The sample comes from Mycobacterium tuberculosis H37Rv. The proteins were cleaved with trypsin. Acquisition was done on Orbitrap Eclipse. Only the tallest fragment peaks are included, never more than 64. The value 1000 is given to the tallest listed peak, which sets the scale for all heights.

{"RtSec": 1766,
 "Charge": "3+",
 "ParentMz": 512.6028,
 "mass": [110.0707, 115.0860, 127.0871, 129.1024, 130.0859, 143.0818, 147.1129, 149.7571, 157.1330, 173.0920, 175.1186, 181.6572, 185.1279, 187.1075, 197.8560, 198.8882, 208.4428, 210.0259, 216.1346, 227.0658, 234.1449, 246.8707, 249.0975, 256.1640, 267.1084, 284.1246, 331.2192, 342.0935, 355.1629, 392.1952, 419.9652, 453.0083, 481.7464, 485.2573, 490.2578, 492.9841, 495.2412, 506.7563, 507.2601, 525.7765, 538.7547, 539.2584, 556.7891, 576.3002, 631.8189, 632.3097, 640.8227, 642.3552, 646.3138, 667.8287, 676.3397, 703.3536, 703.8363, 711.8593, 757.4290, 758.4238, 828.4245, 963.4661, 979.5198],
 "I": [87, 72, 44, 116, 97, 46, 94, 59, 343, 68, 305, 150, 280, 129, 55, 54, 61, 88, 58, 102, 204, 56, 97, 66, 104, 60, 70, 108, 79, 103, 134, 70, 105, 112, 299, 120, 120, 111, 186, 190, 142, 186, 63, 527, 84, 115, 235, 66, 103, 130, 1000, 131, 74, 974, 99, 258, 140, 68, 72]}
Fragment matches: 175.1186: y1, 331.2192: y2, 392.1952: y6(2+), 979.5198: y8, 490.2578: y8(2+), 525.7765: y9(2+), 576.3002: y10(2+), 640.8227: y11(2+), 676.3397: y12(2+), 711.8593: y13(2+), 185.1279: b2, 256.1640: b3, 481.7464: y8-NH3(2+), 631.8189: y11-H2O(2+), 632.3097: y11-NH3(2+), 667.8287: y12-NH3(2+), 703.3536: y13-NH3(2+), 157.1330: a2, 115.0860: int. AA-CO, 143.0818: int. AA, 173.0920: int. TA, 110.0707: Imm-H
Hits:
1. IAAETAPVHGEERR, probability 0.99
Mods: none
Calculated monoisotopic mass: 1534.7852 Da
Intensity explained: 58%
Bond coverage: 9 of 13
Taxon: Mycobacterium tuberculosis